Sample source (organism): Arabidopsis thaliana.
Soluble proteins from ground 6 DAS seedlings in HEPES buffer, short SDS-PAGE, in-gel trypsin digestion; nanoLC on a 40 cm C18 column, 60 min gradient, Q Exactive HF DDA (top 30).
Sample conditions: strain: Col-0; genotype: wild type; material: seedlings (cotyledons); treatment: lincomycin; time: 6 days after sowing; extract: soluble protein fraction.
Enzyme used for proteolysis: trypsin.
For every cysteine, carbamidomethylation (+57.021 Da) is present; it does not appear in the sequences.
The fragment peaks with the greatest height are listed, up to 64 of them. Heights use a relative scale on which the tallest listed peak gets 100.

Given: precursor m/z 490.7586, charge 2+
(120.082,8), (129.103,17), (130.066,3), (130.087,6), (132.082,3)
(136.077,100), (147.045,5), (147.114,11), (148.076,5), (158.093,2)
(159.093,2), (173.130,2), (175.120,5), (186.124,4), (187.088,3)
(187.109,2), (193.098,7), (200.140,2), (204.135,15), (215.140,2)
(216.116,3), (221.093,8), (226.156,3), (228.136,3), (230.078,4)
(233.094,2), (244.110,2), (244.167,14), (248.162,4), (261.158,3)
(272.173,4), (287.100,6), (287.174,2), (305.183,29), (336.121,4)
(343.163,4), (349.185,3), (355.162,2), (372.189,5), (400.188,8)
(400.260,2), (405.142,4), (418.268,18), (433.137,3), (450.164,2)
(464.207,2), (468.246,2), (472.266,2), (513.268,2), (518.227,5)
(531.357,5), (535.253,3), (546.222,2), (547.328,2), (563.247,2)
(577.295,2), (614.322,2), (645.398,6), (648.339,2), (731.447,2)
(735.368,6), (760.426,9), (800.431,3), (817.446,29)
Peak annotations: 147.114 y1; 204.135 y2; 305.183 y3; 418.268 y4; 531.357 y5; 645.398 y6; 760.426 y7; 817.446 y8; 221.093 b2; 336.121 b3; 450.164 b4; 563.247 b5; 129.103 y1-H2O; 130.087 y1-NH3; 186.124 y2-H2O; 187.109 y2-NH3; 287.174 y3-H2O; 400.260 y4-H2O; 433.137 b4-NH3; 546.222 b5-NH3; 193.098 a2; 535.253 a5; 200.140 int. NI-CO; 215.140 int. IT; 228.136 int. NI; 230.078 int. DN; 287.100 int. GDN; 343.163 int. DNI; 400.188 int. GDNI; 136.077 imm Y
Match: YGDNIITGK
Confidence in the match: secure, 99%
Formula: C43H69N11O15; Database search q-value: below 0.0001; Precursor neutral mass: 979.503 Da